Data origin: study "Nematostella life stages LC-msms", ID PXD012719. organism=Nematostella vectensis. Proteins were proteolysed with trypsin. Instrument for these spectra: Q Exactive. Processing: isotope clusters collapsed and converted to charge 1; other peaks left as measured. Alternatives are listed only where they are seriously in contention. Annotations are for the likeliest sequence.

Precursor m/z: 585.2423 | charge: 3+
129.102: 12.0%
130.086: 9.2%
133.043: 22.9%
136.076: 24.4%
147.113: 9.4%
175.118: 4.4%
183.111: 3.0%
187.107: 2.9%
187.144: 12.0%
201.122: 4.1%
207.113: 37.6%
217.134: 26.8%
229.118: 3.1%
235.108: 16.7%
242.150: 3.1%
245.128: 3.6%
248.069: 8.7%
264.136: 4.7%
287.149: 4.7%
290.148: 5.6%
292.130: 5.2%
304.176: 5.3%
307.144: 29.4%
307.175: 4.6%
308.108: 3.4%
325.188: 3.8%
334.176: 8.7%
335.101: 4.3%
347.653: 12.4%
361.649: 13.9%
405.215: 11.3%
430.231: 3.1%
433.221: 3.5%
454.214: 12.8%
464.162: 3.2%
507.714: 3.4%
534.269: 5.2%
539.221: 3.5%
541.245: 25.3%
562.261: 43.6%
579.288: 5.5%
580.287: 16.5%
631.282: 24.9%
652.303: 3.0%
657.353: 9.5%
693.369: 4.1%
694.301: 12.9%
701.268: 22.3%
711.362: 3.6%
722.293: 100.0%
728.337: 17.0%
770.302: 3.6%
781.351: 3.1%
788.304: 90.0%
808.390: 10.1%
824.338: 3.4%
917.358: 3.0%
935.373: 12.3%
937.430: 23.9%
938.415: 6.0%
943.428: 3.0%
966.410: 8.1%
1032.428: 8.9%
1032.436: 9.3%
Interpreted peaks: 147.113 y1+, 307.144 y2+, 454.214 y3+, 541.245 y4+, 701.268 y5+, 788.304 y6+, 935.373 y7+, 1032.428 y8+, 304.176 b2+, 433.221 b3+, 562.261 b4+, 722.293 b5+, 361.649 b5++, 966.410 b7+, 129.102 y1-H2O+, 130.086 y1-NH3+, 770.302 y6-H2O+, 917.358 y7-H2O+, 507.714 y8-H2O++, 287.149 b2-NH3+, 534.269 a4+, 694.301 a5+, 938.415 a7+, 207.113 int FS-CO, 217.134 int PF-CO, 235.108 int FS, 245.128 int PF, 248.069 int SC[Carbamidomethyl], 308.108 int FC[Carbamidomethyl], 335.101 int SC[Carbamidomethyl]S, 133.043 imm. C(cam)
Matches:
1. FREEC[Carbamidomethyl]PFSC[Carbamidomethyl]SFC[Carbamidomethyl]K	99%
Formula: C75H108N20O23S3 | Calculated mass: 1752.7058 Da | Matched intensity: 69% | Bond coverage: 11 of 12 | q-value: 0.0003 | Protein match: ShKT domain-containing protein (NEMVEDRAFT_v1g240969, A7RVH8) | Observed mass: 1752.705 Da | Stretches of unproven order: F1-R2